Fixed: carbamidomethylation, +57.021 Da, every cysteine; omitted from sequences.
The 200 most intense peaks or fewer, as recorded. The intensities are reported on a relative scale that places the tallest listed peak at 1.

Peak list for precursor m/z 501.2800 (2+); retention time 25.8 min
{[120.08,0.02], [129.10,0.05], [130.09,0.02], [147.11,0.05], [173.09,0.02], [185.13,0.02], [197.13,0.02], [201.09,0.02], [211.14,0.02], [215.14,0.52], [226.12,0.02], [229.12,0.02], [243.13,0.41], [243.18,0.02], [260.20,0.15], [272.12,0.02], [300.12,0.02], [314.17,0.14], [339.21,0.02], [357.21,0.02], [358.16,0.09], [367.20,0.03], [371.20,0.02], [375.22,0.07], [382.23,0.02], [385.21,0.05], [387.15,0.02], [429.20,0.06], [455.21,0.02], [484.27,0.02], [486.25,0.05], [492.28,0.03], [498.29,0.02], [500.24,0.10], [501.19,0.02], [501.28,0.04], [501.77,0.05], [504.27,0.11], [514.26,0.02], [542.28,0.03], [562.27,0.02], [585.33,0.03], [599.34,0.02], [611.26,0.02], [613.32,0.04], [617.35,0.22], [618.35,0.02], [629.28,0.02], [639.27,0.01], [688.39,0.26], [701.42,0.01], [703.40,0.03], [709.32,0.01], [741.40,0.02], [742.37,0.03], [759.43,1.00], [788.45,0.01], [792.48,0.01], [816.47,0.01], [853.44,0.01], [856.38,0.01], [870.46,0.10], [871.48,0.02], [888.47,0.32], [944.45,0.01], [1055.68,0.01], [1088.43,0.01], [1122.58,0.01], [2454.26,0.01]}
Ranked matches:
1) LEAALEDLK (confidence 0.99)
PTMs: none; Formula: C44H76N10O16; Calculated mass: 1000.5441 Da; Precursor mass error: +1.4 ppm; Share of listed intensity explained: 84%; Cleavages seen: 8 of 8; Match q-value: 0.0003; Protein: Tubulin-specific chaperone A (LOC101491102, A0A1S2XMC0); Residues: 69-77; Neutral mass: 1000.545 Da; Order not fixed by the main ion series: none
Fragment annotation:
y7: 759.43
a2: 215.14
b2: 243.13
y8: 888.47
y6: 688.39
y5: 617.35
y2: 260.20
b3: 314.17
y4: 504.27
y8-H2O: 870.46
LED internal: 358.16
y3: 375.22
ALED internal: 429.20
y1-H2O: 129.10
b4: 385.21
y4-H2O: 486.25
y1: 147.11
prec++: 501.28
b7: 742.37
b4-H2O: 367.20
prec-H2O++: 492.28
y3-H2O: 357.21
y1-NH3: 130.09
b5: 498.29
AL internal: 185.13
EAA internal: 272.12
y5-H2O: 599.34
DL internal: 229.12

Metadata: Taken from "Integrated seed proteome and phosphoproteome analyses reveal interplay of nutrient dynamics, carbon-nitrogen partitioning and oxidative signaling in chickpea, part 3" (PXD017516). The biological source of the sample is Cicer arietinum. Sample details: material: seed; extract: TiO2 phosphopeptide enrichment. Protease used: trypsin. MS used: TripleTOF 6600.